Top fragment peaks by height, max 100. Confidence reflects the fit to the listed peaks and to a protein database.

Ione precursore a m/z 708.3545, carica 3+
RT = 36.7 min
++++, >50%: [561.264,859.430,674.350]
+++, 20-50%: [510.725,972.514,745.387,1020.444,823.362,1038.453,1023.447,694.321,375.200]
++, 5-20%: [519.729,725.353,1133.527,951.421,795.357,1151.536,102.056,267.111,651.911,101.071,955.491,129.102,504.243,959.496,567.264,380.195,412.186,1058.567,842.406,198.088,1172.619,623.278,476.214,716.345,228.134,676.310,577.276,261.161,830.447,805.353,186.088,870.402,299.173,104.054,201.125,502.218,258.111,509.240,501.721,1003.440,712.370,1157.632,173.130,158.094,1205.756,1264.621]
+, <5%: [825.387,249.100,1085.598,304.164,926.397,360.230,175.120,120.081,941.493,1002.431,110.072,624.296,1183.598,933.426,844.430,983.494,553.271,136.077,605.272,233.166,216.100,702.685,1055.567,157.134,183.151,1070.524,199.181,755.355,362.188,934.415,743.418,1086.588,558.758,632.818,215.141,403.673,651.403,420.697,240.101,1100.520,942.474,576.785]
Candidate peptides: no confident match
Observed mass: 2122.042 Da

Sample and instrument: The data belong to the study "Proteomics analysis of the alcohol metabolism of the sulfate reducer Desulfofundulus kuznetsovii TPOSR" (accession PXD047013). Species of origin: Desulfofundulus sp. TPOSR. Proteins were digested with trypsin. Spectra were recorded on Orbitrap Exploris 480 using HCD fragmentation.